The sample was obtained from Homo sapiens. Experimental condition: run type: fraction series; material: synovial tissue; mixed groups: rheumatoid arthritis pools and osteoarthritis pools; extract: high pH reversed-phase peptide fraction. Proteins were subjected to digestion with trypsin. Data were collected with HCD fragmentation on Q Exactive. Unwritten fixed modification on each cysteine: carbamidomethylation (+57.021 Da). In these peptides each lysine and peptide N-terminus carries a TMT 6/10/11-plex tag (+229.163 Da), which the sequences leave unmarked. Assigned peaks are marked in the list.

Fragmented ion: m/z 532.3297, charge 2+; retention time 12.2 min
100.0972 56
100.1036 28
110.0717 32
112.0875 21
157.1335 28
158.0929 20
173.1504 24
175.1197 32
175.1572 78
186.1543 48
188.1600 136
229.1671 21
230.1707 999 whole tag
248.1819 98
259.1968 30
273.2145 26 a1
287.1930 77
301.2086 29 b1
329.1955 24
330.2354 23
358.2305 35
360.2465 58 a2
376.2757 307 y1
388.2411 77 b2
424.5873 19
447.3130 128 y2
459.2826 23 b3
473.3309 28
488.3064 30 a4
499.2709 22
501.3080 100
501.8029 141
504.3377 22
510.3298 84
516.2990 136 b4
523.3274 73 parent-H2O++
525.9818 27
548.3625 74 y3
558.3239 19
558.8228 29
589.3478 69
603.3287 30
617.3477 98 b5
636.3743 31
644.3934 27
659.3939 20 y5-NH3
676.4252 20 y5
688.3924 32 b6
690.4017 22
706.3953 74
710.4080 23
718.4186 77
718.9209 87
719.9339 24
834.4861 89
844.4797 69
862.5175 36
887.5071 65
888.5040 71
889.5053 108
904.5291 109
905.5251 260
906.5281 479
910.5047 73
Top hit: ASAGTAK (confidence 0.99)
Mods: only the fixed ones
Error: +0.9 ppm
Intensity explained: 41%
Backbone bonds with an ion: 6 of 6
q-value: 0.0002
Source protein: Superkiller complex protein 3 (SKIC3, Q6PGP7)
Organism: Homo sapiens
Measured neutral mass: 1062.645 Da